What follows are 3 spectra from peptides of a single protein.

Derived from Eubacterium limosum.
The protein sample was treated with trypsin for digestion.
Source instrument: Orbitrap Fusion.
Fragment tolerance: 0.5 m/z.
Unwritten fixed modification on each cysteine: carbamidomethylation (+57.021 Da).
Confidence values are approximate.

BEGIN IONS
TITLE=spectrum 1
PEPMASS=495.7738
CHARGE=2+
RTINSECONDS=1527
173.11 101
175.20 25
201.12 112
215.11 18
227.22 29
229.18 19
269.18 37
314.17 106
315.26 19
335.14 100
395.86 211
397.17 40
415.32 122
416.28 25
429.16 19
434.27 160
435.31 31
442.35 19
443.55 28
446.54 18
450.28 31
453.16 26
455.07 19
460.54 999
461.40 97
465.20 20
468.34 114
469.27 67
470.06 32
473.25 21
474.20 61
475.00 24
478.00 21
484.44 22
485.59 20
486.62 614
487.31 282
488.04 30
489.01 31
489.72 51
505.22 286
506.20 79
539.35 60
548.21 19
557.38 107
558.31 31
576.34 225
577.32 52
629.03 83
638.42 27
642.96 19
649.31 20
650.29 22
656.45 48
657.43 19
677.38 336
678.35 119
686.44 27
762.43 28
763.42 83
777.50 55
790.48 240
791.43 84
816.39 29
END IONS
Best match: SLLTAAVCR 99%
Ion assignments:
175.20,y1
335.14,y2
434.27,y3
505.22,y4
576.34,y5
677.38,y6
790.48,y7
395.86,y7^2
201.12,b2
314.17,b3
415.32,b4
557.38,b6
656.45,b7
816.39,b8
468.34,b5-18
539.35,b6-18
638.42,b7-18
173.11,a2
486.62,p-18^2
435.31,y3 isotope
506.20,y4 isotope
577.32,y5 isotope
657.43,b7 isotope
678.35,y6 isotope
791.43,y7 isotope

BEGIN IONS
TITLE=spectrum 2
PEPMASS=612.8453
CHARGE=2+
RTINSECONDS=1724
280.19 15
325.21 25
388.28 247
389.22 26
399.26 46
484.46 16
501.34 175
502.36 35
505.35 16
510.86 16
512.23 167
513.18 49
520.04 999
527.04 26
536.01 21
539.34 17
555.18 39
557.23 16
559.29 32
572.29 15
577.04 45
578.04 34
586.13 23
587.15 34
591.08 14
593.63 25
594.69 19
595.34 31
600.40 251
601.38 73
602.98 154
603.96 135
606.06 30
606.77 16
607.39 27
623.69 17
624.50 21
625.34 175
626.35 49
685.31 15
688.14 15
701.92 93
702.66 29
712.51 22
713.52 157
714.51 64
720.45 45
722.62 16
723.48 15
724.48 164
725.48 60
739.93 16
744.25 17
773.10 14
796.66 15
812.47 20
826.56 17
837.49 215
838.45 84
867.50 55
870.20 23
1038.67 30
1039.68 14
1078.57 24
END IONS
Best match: ADPDLIVIPGSK 99%
Ion assignments:
388.28,y4
501.34,y5
600.40,y6
713.52,y7
1038.67,y10
520.04,y10^2
399.26,b4
512.23,b5
625.34,b6
724.48,b7
837.49,b8
1078.57,b11
607.39,b6-18
389.22,y4 isotope
502.36,y5 isotope
513.18,b5 isotope
601.38,y6 isotope
626.35,b6 isotope
714.51,y7 isotope
725.48,b7 isotope
838.45,b8 isotope
1039.68,y10 isotope

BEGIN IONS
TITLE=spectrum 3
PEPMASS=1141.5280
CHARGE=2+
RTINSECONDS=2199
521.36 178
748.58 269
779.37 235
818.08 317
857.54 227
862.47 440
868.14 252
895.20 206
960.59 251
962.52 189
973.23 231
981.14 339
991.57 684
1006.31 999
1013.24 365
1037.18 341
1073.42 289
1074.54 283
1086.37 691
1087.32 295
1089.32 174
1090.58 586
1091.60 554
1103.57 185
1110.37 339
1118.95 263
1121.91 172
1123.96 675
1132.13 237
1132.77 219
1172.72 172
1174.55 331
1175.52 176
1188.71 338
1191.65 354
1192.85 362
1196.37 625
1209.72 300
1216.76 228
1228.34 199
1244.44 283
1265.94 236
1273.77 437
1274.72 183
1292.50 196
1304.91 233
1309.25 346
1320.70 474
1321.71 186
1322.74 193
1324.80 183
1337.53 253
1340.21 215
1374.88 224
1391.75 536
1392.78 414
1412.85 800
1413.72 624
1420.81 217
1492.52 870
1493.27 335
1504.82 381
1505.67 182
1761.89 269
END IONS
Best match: EEQYDLLAETVENNLDMQK 99%
Ion assignments:
521.36,y4
748.58,y6
862.47,y7
991.57,y8
1090.58,y9
1191.65,y10
1320.70,y11
1391.75,y12
1504.82,y13
962.52,b8
1420.81,b12
1761.89,b15
1132.77,p-18^2
1321.71,y11 isotope
1392.78,y12 isotope
1505.67,y13 isotope

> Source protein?
Cobyric acid synthase (cobQ, A0ABT5UPP0).

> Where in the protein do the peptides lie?
SLLTAAVCR (19-27), ADPDLIVIPGSK (290-301), EEQYDLLAETVENNLDMQK (474-492).

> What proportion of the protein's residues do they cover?
40 of the 499 residues, or 8%.